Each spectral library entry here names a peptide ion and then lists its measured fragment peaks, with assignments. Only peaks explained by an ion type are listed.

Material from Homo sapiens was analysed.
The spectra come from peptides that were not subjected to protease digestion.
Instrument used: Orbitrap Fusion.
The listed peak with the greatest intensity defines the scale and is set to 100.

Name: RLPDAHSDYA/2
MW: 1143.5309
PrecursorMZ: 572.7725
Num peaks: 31
136.075 12 immonium Y
203.066 2 int(SD)
209.103 4 int(AH)
225.098 2 int(HS)
242.197 1 a2
251.102 3 int(DY-CO)
253.118 5 y2
270.192 3 b2
279.097 1 int(DY)
337.174 1 b6-NH3++
340.125 3 int(HSD)
380.200 2 b7-H2O++
411.161 5 int(DAHS)
465.245 2 b4-NH3
482.272 46 b4
525.316 2 a5
536.281 2 b5-NH3
553.310 45 b5
563.768 3 parent-H2O++
592.236 2 y5
623.240 3 int(PDAHSD)
662.374 21 a6
663.271 2 y6
690.368 33 b6
759.394 2 b7-H2O
777.400 16 b7
874.416 32 b8-H2O
892.427 100 b8
1027.497 11 a9
1055.490 8 b9
1144.543 6 parent
How sure: 0.99

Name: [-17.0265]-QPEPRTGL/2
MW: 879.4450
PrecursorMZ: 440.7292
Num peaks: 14
102.055 21 immonium E
132.102 6 y1
181.097 17 a2
209.092 25 b2
254.161 7 int(PR)
272.166 6 y5++
338.135 8 b3
429.246 5 y4-NH3
446.273 15 y4
526.303 6 y5-NH3
543.327 100 y5
591.289 7 b5
654.361 31 y6-H2O
749.360 10 b7
How sure: 0.98

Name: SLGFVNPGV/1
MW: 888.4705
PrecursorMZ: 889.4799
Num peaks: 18
173.129 12 a2
175.108 7 y2
201.124 20 b2
258.145 40 b3
272.161 100 y3
304.166 9 int(GFV)
318.180 6 int(LGF)
361.189 7 int(FVN)
368.194 10 y4-H2O
369.178 7 y4-NH3
377.219 37 a4
386.204 25 y4
405.215 18 b4
476.288 11 a5
486.273 10 b5-H2O
504.284 13 b5
601.300 5 b6-NH3
755.372 8 b8-NH3
How sure: 0.99

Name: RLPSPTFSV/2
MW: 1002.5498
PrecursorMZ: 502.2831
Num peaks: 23
118.086 15 y1
120.080 57 immonium F
187.108 4 y2-H2O
199.108 3 int(PT)
205.119 37 y2
207.113 5 int(FS-CO)
217.097 4 int(FS-H2O)
235.108 6 int(FS)
253.167 5 b2-NH3
270.193 4 b2
317.688 5 b6-H2O++
426.284 6 a4
436.267 7 b4-H2O
454.278 37 b4
624.384 30 a6
634.368 73 b6-H2O
652.379 70 b6
771.452 100 a7
781.434 3 b7-H2O
799.447 41 b7
858.486 18 a8
868.470 22 b8-H2O
886.480 22 b8
How sure: 0.99

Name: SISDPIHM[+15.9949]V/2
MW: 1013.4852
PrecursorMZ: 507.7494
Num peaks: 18
110.071 9 immonium H
173.128 100 a2
201.123 13 b2
265.121 3 y2
285.102 4 int(HM[+15.9949])
300.118 2 int(SDP)
306.662 2 y5++
338.182 21 y3-CH4SO
348.203 8 int(PIH)
402.181 31 y3
495.239 3 int(PIHM[+15.9949])
515.265 3 y4
548.319 15 y5-CH4SO
612.318 34 y5
663.346 3 y6-CH4SO
727.345 3 y6
750.378 16 b7
814.377 23 y7
How sure: 0.99

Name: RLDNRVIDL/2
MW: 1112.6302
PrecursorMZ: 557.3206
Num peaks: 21
247.129 2 y2
270.192 1 b2
319.672 1 b5-NH3++
368.192 1 b3-NH3
369.205 1 b6-NH3++
385.218 11 b3
499.261 1 b4
548.314 2 parent-H2O++
638.335 6 b5-NH3
655.362 5 b5
729.422 13 y6
737.402 8 b6-NH3
754.430 3 b6
839.519 3 a7
844.449 4 y7
850.485 3 b7-NH3
867.514 5 b7
957.534 4 y8
965.514 9 b8-NH3
982.540 29 b8
1113.635 100 parent
How sure: 0.99